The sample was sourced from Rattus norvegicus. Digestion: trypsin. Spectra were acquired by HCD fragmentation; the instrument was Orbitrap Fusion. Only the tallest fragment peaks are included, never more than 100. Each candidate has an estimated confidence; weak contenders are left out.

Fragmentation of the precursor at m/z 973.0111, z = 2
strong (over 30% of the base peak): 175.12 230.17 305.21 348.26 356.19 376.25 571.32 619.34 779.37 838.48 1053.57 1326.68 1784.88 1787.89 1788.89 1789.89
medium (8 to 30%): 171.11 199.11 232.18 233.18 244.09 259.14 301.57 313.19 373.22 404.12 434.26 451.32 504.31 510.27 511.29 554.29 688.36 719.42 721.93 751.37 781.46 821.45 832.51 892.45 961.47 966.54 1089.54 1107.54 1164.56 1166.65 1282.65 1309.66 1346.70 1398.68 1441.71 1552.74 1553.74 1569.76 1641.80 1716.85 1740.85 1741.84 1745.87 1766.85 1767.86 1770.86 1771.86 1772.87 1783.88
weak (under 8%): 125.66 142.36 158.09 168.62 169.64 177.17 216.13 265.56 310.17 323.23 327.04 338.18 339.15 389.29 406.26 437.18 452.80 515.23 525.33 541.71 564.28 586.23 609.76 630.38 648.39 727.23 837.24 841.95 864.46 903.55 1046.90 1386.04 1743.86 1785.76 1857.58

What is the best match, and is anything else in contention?
(tmtpro)-AQDC(cam)ISQGPLPTPTR 0.99

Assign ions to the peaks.
158.09 → y1-NH3
171.11 → internal-PT-CO
175.12 → y1
199.11 → internal-PT
244.09 → internal-QD
259.14 → y2-NH3
305.21 → whole tag
348.26 → a1
356.19 → y3-NH3
373.22 → y3
376.25 → b1
404.12 → internal-QDC(cam)
504.31 → b2
554.29 → y5-NH3
571.32 → y5
619.34 → b3
751.37 → a4
779.37 → b4
781.46 → y7
821.45 → y8-NH3
838.48 → y8
864.46 → a5
892.45 → b5
961.47 → b6-H2O
966.54 → y9
1053.57 → y10
1089.54 → b7-H2O
1107.54 → b7
1164.56 → b8
1166.65 → y11
1309.66 → y12-NH3
1326.68 → y12
1441.71 → y13
1552.74 → y14-NH3
1553.74 → y14-NH3 isotope
1569.76 → y14

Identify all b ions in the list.
b1, b2, b3, b4, b5, b7 and b8.

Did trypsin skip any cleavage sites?
No, none.

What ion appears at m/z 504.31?
m/z: 504.31 | Ion: b2 | Description: the first 2 residues (AQ), charge 1+

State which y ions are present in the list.
y1, y3, y5, y7, y8, y9, y10, y11, y12, y13 and y14.